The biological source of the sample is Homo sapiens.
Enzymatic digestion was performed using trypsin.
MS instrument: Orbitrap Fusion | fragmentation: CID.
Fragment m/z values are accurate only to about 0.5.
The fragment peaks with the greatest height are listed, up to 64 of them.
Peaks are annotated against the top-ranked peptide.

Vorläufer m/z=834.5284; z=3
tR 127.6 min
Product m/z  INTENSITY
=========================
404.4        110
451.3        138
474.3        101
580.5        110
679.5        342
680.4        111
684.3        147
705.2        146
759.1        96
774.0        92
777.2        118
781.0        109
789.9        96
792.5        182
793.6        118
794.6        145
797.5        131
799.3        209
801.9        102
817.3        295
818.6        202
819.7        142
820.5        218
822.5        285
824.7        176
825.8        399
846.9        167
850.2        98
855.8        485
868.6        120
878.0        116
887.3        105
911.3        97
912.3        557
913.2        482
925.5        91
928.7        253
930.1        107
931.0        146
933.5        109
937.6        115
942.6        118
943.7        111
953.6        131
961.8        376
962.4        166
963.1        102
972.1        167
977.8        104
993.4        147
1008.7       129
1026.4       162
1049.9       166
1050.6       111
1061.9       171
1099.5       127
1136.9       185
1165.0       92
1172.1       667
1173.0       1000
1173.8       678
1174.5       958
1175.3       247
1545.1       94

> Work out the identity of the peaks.
y1 +K(+304.21): 451.3
y2 +E: 580.5
y3 +V: 679.5
y4 +I: 792.5
y11: 1545.1
y15^2: 993.4
y16^2 +L: 1049.9
b1 +(+304.21)-V: 404.4
b10^2: 705.2
b12^2 +ST: 799.3
b13^2 +I: 855.8
b14^2 +I: 912.3
b15^2 +V: 961.8
b16^2 +E: 1026.4
y3 13C: 680.4
y4 13C: 793.6

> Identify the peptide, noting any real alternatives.
(+304.21)-VLGVQRPLLQSTIIVEK(+304.21)
How sure: confident, 99%

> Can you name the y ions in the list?
y1, y2, y3, y4, y11, y15 and y16.

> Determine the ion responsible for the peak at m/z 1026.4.
The ion observed at m/z 1026.4 is b16^2. It represents the first 16 residues (VLGVQRPLLQSTIIVE), charge 2+.

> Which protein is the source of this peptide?
Exocyst complex component 4 (EXOC4, Q96A65), residues 569 to 585.

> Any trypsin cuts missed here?
Zero.